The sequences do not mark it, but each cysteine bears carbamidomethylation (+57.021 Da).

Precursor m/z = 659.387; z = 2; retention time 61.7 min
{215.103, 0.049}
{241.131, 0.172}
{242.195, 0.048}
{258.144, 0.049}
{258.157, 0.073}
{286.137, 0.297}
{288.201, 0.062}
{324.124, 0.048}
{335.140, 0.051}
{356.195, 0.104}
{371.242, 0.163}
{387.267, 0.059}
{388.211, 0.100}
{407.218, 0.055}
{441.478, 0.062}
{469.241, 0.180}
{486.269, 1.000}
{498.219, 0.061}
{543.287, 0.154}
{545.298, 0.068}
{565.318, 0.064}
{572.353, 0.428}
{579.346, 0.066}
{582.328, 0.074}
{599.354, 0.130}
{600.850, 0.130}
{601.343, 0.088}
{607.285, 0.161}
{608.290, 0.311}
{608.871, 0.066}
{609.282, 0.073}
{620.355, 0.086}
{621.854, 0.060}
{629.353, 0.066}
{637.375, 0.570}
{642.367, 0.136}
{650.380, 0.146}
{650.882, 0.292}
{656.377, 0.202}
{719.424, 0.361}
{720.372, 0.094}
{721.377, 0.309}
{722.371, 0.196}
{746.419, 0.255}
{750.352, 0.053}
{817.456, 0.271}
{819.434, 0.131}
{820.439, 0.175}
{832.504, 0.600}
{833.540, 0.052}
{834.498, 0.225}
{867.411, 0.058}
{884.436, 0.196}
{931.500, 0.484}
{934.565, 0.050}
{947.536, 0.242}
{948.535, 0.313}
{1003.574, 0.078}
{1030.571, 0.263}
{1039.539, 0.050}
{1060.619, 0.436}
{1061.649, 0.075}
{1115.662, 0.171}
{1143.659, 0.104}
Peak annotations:
m/z 486.269: b4+
m/z 832.504: y7+
m/z 931.500: b8+
m/z 1060.619: y9+
m/z 572.353: y5+
m/z 719.424: y6+
m/z 650.882: prec-NH3++
m/z 817.456: b7+
m/z 1030.571: b9+
m/z 746.419: b6+
m/z 947.536: y8+
m/z 469.241: b4-NH3+
m/z 241.131: b2-NH3+
m/z 1115.662: a10+
m/z 371.242: b3+
m/z 650.380: prec-H2O++
m/z 599.354: b5+
m/z 1143.659: b10+
m/z 582.328: b5-NH3+
m/z 258.157: b2+
m/z 608.871: y10++
m/z 288.201: y2+
m/z 387.267: y3+
Candidates, best first: {"TRLDLFANVIR": "99%"}
Mods: none | Share of listed intensity explained: 54% | Bond coverage: 10 of 10 | Neutral mass: 1316.759 Da | Residues whose order the peaks leave open: none

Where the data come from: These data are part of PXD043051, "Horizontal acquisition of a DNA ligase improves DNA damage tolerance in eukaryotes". Organism(s): Adineta vaga. Experimental condition: material: whole animal soluble protein extract. Cleaved with trypsin. Acquired on timsTOF Pro.